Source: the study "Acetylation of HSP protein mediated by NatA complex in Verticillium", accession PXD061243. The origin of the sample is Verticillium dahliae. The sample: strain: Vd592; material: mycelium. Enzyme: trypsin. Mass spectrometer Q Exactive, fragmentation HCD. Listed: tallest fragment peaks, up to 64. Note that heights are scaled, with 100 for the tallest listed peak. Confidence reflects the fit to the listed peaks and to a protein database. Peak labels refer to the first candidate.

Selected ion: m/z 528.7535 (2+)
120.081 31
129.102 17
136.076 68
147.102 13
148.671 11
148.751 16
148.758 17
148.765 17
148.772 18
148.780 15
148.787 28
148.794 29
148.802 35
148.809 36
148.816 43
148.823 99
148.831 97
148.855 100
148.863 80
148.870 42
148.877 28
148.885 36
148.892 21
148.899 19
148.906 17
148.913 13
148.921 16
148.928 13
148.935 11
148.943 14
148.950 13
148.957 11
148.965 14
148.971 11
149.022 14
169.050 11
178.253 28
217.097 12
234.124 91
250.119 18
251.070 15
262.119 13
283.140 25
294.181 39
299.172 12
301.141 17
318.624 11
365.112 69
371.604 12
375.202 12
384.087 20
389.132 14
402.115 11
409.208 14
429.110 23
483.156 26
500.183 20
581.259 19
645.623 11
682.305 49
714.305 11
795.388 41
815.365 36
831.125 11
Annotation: {"imm. F": 120.08, "y1-H2O": 129.10, "a2": 234.12, "b2": 262.12, "y2": 294.18, "b3": 375.20, "y3": 409.21, "y5": 581.26, "y6": 682.31, "y7": 795.39}
Match: NFLTGDDFK (75%); or other (25%)